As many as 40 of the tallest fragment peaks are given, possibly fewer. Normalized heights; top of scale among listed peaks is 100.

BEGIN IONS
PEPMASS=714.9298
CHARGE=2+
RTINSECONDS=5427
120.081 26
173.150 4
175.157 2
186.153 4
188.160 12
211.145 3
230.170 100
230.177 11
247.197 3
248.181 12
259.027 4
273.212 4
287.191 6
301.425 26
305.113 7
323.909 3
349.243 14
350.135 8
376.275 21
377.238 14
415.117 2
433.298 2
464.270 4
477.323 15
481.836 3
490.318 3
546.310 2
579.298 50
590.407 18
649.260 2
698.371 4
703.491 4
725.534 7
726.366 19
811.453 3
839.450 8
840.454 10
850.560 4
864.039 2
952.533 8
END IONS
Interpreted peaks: 376.275: y1 +K[TMT6plex]; 477.323: y2 +T; 590.407: y3 +L; 703.491: y4 +L; 850.560: y5 +F; 377.238: b1 +[TMT6plex]-F; 464.270: b2 +S; 579.298: b3 +D; 726.366: b4 +F; 839.450: b5 +L; 952.533: b6 +L; 349.243: a1; 698.371: a4; 811.453: a5; 350.135: int. SDF; 120.081: imm. F; 230.170: tag ion
Matches:
  [TMT6plex]-FSDFLLTK[TMT6plex] | secure
Chemical formula: C63[13C]8H111N11[15N]2O17
Calculated monoisotopic mass: 1427.8430 Da
Precursor mass error: +1.4 ppm
Bond coverage: 7 of 7
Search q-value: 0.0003
Source protein: 3'-5' RNA helicase YTHDC2 (Ythdc2, B2RR83)
Protein's organism: Mus musculus
Order taken from the database: none

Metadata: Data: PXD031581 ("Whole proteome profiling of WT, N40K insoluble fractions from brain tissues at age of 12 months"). Organism: Mus musculus. Sample conditions: run type: fraction series; material: hippocampus; time: 12 months of age; extract: RIPA-insoluble fraction (8 M urea, 2% SDS); tmt mix: wild type and N40K transgenic; fraction: 34. Proteolysis was carried out with trypsin. For these measurements the instrument was Q Exactive HF and fragmentation was done by HCD.